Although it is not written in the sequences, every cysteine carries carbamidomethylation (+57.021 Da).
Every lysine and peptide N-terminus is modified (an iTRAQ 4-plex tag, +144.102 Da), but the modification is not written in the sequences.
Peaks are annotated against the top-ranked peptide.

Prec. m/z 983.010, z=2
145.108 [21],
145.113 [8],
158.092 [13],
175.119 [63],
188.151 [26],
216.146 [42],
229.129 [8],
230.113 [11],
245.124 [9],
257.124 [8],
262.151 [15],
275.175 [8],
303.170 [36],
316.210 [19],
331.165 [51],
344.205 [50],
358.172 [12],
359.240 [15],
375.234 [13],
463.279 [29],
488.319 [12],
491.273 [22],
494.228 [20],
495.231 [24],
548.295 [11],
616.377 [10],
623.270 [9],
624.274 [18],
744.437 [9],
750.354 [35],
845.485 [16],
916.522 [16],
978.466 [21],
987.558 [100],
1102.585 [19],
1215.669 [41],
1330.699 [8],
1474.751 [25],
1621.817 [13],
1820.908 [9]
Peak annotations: 175.119 -> y1 +R; 262.151 -> y2 +S; 375.234 -> y3 +L; 488.319 -> y4 +L; 616.377 -> y5 +Q; 744.437 -> y6 +Q; 845.485 -> y7 +T; 916.522 -> y8 +A; 987.558 -> y9 +A; 1102.585 -> y10 +D; 1215.669 -> y11 +L; 1330.699 -> y12 +D; 1474.751 -> y14 +GS; 1621.817 -> y15 +F; 216.146 -> b1 +A; 344.205 -> b2 +Q; 491.273 -> b3 +F; 548.295 -> b4 +G; 750.354 -> b6 +SD; 978.466 -> b8 +LD; 158.092 -> y1-NH3; 245.124 -> y2-NH3; 188.151 -> a1; 316.210 -> a2; 463.279 -> a3; 229.129 -> internal QQ-CO; 230.113 -> internal TQ; 257.124 -> internal QQ; 358.172 -> internal TQQ; 145.108 -> cleaved tag
Top hit: AQFGSDLDAATQQLLSR
Certainty: almost certain
Modifications: only the fixed ones
Molecular formula: C81[13C]3H137N24[15N]O29
Bond coverage: 16 of 16
From protein: ATP synthase F(1) complex subunit alpha, mitochondrial (Atp5f1a, Q03265)
Location: 447-463
Protein's organism: Mus musculus
Observed mass: 1964.005 Da
Termini: one end was not made by the enzyme
Residues the ladder does not order: none

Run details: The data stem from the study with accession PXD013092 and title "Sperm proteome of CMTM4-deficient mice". Sample source (organism): Mus musculus. Conditions of this sample: material: sperm; itraq mix: Cmtm4 knockout and wild type. For digestion, trypsin was used. Mass spectrometer used: Q Exactive.